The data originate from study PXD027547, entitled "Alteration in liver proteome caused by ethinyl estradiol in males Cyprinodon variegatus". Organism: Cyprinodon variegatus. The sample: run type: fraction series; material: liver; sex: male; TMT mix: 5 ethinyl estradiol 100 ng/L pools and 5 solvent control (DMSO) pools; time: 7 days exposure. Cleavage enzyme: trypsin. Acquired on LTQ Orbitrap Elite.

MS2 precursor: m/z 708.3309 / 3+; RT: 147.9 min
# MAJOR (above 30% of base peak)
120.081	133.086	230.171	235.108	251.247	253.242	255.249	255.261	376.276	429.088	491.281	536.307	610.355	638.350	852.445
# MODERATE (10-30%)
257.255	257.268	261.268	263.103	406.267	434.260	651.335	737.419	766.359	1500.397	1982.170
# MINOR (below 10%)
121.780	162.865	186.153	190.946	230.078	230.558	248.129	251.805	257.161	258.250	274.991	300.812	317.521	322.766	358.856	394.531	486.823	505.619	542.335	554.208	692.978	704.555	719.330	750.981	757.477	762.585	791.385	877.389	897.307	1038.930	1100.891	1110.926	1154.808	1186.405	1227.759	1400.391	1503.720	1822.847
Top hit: (tmt)-GFGFVDFDNEDDC(cam)K(tmt) (confidence 99%)
Elemental formula: C88[13C]8H137N19[15N]2O31S | Monoisotopic mass: 2121.9719 Da | Error: -0.5 ppm | Explained intensity: 55% | Cleavages seen: 9 of 13 | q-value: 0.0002 | Source protein: Nucleolin (A0A3Q2CX89) | Location: 578-591 | Species: Cyprinodon variegatus | Order not shown by the fragments: G1-F2, F7-E10
Fragment annotation: [(120.081, "F immonium"), (230.078, "internal DN"), (230.171, "cleaved tag"), (235.108, "internal DF-CO"), (263.103, "internal DF"), (376.276, "y1"), (406.267, "a2"), (434.260, "b2"), (491.281, "b3"), (536.307, "y2"), (610.355, "a4"), (638.350, "b4"), (651.335, "y3"), (737.419, "b5"), (766.359, "y4"), (852.445, "b6"), (877.389, "y5-H2O")]